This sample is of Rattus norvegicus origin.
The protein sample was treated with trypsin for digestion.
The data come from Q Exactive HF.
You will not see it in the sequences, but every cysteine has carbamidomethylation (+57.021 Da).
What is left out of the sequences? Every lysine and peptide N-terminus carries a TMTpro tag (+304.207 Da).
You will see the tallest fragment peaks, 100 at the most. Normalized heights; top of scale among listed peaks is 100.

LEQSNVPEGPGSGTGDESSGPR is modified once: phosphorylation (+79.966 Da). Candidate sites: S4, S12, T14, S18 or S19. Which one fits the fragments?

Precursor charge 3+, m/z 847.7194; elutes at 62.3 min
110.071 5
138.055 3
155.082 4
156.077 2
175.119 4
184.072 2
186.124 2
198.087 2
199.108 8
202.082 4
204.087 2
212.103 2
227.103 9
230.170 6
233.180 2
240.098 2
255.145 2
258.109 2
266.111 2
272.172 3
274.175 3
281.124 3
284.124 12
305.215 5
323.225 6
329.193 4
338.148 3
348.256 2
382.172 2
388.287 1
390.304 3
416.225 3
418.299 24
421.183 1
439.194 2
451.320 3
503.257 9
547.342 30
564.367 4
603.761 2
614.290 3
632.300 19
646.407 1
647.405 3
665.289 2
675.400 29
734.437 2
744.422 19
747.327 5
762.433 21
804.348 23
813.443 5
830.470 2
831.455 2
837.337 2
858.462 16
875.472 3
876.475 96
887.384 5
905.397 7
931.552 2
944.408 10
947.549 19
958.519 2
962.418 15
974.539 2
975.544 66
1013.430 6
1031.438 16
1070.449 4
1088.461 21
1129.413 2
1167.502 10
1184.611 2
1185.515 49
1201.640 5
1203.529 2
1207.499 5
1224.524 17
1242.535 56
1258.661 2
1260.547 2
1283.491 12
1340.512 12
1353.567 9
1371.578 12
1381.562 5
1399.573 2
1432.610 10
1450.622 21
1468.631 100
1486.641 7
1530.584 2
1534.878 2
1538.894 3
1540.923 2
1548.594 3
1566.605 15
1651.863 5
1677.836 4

It is S12, and not T14, that fits y9+ at 905.397 and y10+ at 962.418. Looking at y6+ at 632.300, y8+ at 804.348 and y10+ at 962.418, the match is with S12, not with S18. The evidence from y6+ at 632.300, y8+ at 804.348 and y10+ at 962.418 fits S12 and not S19. Assigned site S12: LEQSNVPEGPGS[Phospho]GTGDESSGPR.

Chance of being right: 0.98
Peaks accounted for: {"155.082": "int GP", "175.119": "y1+", "184.072": "int SN-H2O", "199.108": "int PE-CO", "202.082": "int SN", "212.103": "int GPG", "227.103": "int PE", "240.098": "int EQ-H2O", "255.145": "y2-NH3+", "258.109": "int EQ", "272.172": "y2+", "284.124": "int PEG", "305.215": "tag ion", "329.193": "y3+", "390.304": "a1+", "416.225": "y4+", "418.299": "b1+", "503.257": "y5+", "547.342": "b2+", "614.290": "y6-H2O+", "632.300": "y6+", "647.405": "a3+", "675.400": "b3+", "734.437": "a4+", "744.422": "b4-H2O+", "747.327": "y7+", "762.433": "b4+", "804.348": "y8+", "858.462": "b5-H2O+", "876.475": "b5+", "887.384": "y9-H2O+", "905.397": "y9+", "944.408": "y10-H2O+", "947.549": "a6+", "958.519": "b6-NH3+", "962.418": "y10+", "975.544": "b6+", "1031.438": "y11-H3PO4+", "1088.461": "y12-H3PO4+", "1129.413": "y11+", "1184.611": "b8-NH3+", "1185.515": "y13-H3PO4+", "1201.640": "b8+", "1242.535": "y14-H3PO4+", "1258.661": "b9+", "1283.491": "y13+", "1340.512": "y14+", "1371.578": "y15-H3PO4+", "1468.631": "y16-H3PO4+", "1548.594": "y16-H2O+", "1566.605": "y16+"}